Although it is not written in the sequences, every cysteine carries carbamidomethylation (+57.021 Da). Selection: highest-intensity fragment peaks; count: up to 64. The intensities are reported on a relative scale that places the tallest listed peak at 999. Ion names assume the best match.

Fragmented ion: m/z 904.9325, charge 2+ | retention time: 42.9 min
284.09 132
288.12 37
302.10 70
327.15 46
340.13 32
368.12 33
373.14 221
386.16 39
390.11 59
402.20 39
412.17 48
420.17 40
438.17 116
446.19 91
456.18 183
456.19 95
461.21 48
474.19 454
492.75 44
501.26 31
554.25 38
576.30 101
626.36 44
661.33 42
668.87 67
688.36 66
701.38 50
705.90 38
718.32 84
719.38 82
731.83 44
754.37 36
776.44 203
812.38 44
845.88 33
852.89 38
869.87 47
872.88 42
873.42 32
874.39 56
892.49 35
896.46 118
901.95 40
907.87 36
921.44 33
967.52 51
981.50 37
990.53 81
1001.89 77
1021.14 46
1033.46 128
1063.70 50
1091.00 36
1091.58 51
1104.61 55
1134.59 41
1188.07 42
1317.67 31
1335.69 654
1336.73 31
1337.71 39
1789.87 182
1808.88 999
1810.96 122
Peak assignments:
precursor: 1808.88
y12: 1335.69
b5: 474.19
b4: 373.14
y7: 776.44
b5-H2O: 456.18
b3-H2O: 284.09
b10: 1033.46
y5: 576.30
a5: 446.19
b7: 718.32
y9: 990.53
b3: 302.10
y10: 1091.58
internal PFTD: 461.21
internal PFTDVT: 661.33
y12-H2O: 1317.67
Rank 1: EGDATPFTDVTVDNISK (confidence 0.90)
Theoretical neutral mass: 1807.8476 Da
Error: +1.6 ppm
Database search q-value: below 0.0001
Order not fixed by the main ion series: E1-D3, P6-F7, D9-V10, T11-V12, D13-K17

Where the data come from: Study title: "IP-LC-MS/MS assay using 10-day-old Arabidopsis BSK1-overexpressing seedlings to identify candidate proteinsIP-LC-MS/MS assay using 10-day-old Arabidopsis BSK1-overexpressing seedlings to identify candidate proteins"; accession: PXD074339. Sampled organism(s): Arabidopsis thaliana. The sample: material: seedlings; time: 10 days; extract: anti-GFP immunoprecipitation. Protein digestion was performed with trypsin. Spectra were recorded on timsTOF Pro using CID fragmentation.